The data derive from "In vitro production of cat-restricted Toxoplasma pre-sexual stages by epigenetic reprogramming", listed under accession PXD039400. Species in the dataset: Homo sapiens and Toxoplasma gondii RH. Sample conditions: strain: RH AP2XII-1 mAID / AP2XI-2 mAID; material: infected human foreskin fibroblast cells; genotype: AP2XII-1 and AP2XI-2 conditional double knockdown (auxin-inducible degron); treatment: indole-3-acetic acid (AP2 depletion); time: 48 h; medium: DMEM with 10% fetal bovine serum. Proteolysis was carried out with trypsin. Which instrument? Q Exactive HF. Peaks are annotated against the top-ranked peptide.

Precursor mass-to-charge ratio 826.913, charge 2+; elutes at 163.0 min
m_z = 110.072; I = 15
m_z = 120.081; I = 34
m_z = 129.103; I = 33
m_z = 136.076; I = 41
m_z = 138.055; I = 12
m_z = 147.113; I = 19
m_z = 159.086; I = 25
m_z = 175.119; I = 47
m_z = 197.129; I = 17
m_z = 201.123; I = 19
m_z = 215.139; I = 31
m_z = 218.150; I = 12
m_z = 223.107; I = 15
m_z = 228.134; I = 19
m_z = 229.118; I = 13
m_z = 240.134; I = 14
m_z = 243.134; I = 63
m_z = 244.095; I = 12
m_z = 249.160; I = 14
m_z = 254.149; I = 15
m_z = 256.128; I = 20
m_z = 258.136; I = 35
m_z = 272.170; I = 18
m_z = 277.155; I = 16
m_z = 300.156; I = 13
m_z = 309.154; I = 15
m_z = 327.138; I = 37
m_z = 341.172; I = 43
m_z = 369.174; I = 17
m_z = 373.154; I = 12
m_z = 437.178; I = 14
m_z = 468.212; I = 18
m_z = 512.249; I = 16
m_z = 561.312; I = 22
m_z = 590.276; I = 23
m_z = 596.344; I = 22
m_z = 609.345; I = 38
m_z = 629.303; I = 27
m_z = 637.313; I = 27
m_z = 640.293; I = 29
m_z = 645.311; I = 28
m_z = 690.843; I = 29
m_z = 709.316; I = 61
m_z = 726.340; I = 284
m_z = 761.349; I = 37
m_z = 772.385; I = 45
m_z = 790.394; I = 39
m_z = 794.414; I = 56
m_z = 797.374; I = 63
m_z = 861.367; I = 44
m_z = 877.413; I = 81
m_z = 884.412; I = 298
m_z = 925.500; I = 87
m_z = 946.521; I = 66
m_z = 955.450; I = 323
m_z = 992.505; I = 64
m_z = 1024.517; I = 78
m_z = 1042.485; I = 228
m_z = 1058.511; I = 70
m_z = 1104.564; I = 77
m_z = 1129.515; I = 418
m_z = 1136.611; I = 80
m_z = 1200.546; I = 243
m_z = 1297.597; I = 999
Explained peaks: y1 +R at 175.119, y5 at 726.340, y6 +A at 797.374, y7 +S at 884.412, y8 +A at 955.450, y9 +S at 1042.485, y10 +S at 1129.515, y11 +A at 1200.546, y12 +P at 1297.597, b2 +LE at 243.134, b11 at 1024.517, y5-NH3 at 709.316, y12-H2O++ at 640.293, y14-H2O++ at 761.349, a2 at 215.139, int PAS at 256.128, F immonium at 120.081
Top hit: LEIPASSASAPFFC[Carbamidomethyl]R
ID confidence: 0.99
Close rivals: n/a
Modifications: carbamidomethylation on C14 | Molecular formula: C74H113N19O22S | Calculated mass: 1651.8028 Da | Explained intensity: 69% | Bonds covered: 11 of 14 | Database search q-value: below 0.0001 | Source protein: Uncharacterized protein (TGRH88_063550, A0A7J6JWR5) | Location: 225-239 | Organism: Toxoplasma gondii | Observed mass: 1651.811 Da | Residues the ladder does not order: L1-E2, F12-C14